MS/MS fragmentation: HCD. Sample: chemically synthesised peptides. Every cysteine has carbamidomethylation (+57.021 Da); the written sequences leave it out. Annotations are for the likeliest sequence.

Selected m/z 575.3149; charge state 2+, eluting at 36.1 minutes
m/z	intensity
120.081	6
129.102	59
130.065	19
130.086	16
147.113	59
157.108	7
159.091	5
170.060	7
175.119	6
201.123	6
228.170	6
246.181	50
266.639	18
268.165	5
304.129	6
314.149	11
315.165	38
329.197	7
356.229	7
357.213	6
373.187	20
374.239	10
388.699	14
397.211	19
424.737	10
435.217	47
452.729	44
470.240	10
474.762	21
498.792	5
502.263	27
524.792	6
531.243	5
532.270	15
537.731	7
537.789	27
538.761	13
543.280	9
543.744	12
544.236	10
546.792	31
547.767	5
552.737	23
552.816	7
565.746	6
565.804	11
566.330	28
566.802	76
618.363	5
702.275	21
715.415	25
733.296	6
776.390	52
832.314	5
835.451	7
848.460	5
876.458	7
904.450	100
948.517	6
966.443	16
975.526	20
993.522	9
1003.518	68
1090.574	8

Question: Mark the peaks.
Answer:
147.113  y1 +K
246.181  y2 +V
374.239  y3 +Q
618.363  y5 +PF
715.415  y6 +P
993.522  y8 +MF
435.217  b3 +RMF
532.270  b4 +P
266.639  b4(2+)
315.165  b5(2+) +P
776.390  b6 +F
388.699  b6(2+)
904.450  b7 +Q
452.729  b7(2+)
1003.518  b8 +V
502.263  b8(2+)
129.102  y1-H2O
130.086  y1-NH3
228.170  y2-H2O
356.229  y3-H2O
357.213  y3-NH3
876.458  a7
975.526  a8
566.802  prec-NH3(2+)
373.187  PFQ internal
470.240  PPFQ internal
120.081  immonium F

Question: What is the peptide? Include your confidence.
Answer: RMFPPFQVK
Est. probability: 0.99